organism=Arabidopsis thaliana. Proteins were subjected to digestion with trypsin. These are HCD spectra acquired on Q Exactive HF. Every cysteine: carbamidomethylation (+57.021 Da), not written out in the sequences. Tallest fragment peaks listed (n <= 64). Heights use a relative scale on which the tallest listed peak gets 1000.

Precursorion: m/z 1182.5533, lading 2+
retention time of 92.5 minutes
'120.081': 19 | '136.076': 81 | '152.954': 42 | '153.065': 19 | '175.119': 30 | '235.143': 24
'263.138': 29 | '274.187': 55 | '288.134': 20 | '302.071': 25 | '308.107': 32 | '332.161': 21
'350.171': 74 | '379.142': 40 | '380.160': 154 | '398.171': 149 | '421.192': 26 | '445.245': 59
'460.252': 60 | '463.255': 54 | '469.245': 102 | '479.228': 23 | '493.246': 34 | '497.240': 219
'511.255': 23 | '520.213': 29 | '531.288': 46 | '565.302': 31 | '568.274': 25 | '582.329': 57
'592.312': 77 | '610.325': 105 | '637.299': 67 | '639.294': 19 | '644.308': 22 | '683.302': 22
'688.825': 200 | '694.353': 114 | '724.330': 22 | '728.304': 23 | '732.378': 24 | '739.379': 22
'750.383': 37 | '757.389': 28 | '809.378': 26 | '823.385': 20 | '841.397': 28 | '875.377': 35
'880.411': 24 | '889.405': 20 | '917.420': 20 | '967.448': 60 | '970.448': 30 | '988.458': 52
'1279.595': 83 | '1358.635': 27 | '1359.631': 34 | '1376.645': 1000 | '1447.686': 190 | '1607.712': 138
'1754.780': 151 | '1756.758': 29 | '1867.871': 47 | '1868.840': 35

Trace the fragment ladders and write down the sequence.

At charge 2+, a precursor m/z of 1182.5533 gives a neutral mass of 2363.092 Da.

From a start of water plus a proton (19.018), the y ions read from the C-terminal end:
y1 175.119: +156.101 = R
y2 274.187: +99.068 = V
y? 460.252: +186.065 = a mass that would fit W, or A + D, or E + G
y? 531.288: +71.036 = A
y? 694.353: +163.065 = Y
y? 809.378: +115.025 = D
y? 880.411: +71.033 = A
y? 967.448: +87.037 = S
y? 1279.595: +312.147 = a gap (residues unknown)
y? 1376.645: +97.050 = P
y? 1447.686: +71.041 = A
y? 1607.712: +160.026 = C(+57.02)
y? 1754.780: +147.068 = F
y? 1867.871: +113.091 = L/I
Step from the last y ion to MH+: 496.23 = a gap (residues unknown)

For the b series, read from the N-terminus and start from a proton (1.007):
b? 398.171: +397.164 = a gap (residues unknown)
b? 497.240: +99.069 = V
b? 610.325: +113.085 = L/I
b? 757.389: +147.064 = F
b? 917.420: +160.031 = C(+57.02)
b? 988.458: +71.038 = A

These singly charged ions give only part of the sequence: (397.164 Da)VLFCAP(312.147 Da)SADYA(186.065 Da)VR. L is written for L/I.

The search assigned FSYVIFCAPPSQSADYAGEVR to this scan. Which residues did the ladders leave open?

FSY weighs 397.164, for the gap of 397.164.
PSQ weighs 312.143, for the gap of 312.147.
GE weighs 186.064, for the gap of 186.065.
Calculated mass 2363.089 Da; observed 2363.092 Da.

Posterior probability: 0.99
Fragment annotation: 175.119 [y1 +R]; 274.187 [y2 +V]; 460.252 [y4 +GE]; 531.288 [y5 +A]; 694.353 [y6 +Y]; 809.378 [y7 +D]; 880.411 [y8 +A]; 967.448 [y9 +S]; 1279.595 [y12 +PSQ]; 1376.645 [y13 +P]; 688.825 [y13 2+]; 1447.686 [y14 +A]; 1607.712 [y15 +C]; 1754.780 [y16 +F]; 1867.871 [y17 +I]; 398.171 [b3 +FSY]; 497.240 [b4 +V]; 610.325 [b5 +I]; 757.389 [b6 +F]; 917.420 [b7 +C]; 988.458 [b8 +A]; 1358.635 [y13-H2O]; 380.160 [b3-H2O]; 479.228 [b4-H2O]; 592.312 [b5-H2O]; 739.379 [b6-H2O]; 970.448 [b8-H2O]; 469.245 [a4]; 582.329 [a5]; 235.143 [internal YV-CO]; 263.138 [internal YV]; 308.107 [internal FC]; 332.161 [internal SYV-H2O]; 350.171 [internal SYV]; 379.142 [internal FCA]; 421.192 [internal IFC]; 463.255 [internal SYVI]; 568.274 [internal PPSQSA]; 120.081 [imm(F)]; 136.076 [imm(Y)]; 1359.631 [y13-H2O 13C]